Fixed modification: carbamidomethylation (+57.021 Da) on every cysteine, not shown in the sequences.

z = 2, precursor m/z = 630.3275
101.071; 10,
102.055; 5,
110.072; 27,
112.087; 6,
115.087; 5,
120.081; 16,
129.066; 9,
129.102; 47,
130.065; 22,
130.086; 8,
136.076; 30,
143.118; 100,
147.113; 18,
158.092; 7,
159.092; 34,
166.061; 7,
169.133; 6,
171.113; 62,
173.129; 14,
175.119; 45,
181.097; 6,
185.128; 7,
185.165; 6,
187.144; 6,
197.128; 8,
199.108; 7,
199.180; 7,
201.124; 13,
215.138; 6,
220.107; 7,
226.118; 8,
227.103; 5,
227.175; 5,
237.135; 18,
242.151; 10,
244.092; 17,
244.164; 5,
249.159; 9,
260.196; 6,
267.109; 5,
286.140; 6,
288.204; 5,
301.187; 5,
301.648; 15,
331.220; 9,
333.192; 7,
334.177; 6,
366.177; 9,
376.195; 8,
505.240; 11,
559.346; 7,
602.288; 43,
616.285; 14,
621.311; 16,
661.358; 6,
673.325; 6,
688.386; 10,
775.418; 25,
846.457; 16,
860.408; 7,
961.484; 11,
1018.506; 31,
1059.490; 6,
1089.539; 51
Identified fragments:
m/z 147.113: y1 +K
m/z 260.196: y2 +L
m/z 559.346: y5 +S(fo)AL
m/z 688.386: y6 +E
m/z 775.418: y7 +S
m/z 846.457: y8 +A
m/z 961.484: y9 +D
m/z 1018.506: y10 +G
m/z 1089.539: y11 +A
m/z 171.113: b2 +AV
m/z 242.151: b3 +A
m/z 129.102: y1-H2O
m/z 130.086: y1-NH3
m/z 143.118: a2
m/z 244.092: internal-AGD
m/z 102.055: immonium E
Proposed sequence: AVAGDASES(fo)ALLK (0.85)
Molecular formula: C53H90N14O21 | Calculated mass: 1258.6405 Da | Precursor mass error: -0.0 ppm | Explained intensity: 44% | Cleavages seen: 9 of 12 | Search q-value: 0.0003 | Species: Mus musculus | Measured neutral mass: 1258.640 Da

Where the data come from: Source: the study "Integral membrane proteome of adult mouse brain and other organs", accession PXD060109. Source species: Mus musculus. Experimental condition: genotype: wild type; material: spleen; extract: integral membrane fraction (carbonate-extracted); time: adult. Enzymatic digestion was performed using trypsin.